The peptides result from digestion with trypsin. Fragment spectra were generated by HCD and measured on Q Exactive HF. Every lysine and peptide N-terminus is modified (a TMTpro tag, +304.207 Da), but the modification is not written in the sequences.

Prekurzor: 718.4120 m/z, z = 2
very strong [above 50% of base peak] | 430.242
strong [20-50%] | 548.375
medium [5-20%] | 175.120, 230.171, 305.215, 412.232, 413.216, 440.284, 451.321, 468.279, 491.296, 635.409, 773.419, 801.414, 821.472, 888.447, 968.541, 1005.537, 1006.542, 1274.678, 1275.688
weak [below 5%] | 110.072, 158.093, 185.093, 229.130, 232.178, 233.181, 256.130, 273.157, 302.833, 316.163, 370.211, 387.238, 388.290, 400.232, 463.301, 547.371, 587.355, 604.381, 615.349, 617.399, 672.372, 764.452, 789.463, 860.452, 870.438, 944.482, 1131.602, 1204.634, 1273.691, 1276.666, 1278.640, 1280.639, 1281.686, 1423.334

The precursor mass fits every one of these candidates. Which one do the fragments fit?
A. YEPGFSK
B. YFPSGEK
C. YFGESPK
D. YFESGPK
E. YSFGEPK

Candidate C, YFGESPK. The number of matched b and y ions is 3 for A, 5 for B, 11 for C, 7 for D and 5 for E.

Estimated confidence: near certain, 99%
Peak assignments: 451.321 is y1, 548.375 is y2, 635.409 is y3, 764.452 is y4, 821.472 is y5, 968.541 is y6, 468.279 is b1, 615.349 is b2, 672.372 is b3, 801.414 is b4, 888.447 is b5, 617.399 is y3-H2O, 870.438 is b5-H2O, 440.284 is a1, 587.355 is a2, 773.419 is a4, 860.452 is a5, 305.215 is tag ion
Another precursor seems to contribute: WINATDPSAR, charge 2, m/z 717.89; its peaks: 175.120 is y1, 430.242 is y4, 604.381 is b2, 789.463 is b4, 944.482 is y9, 1005.537 is b6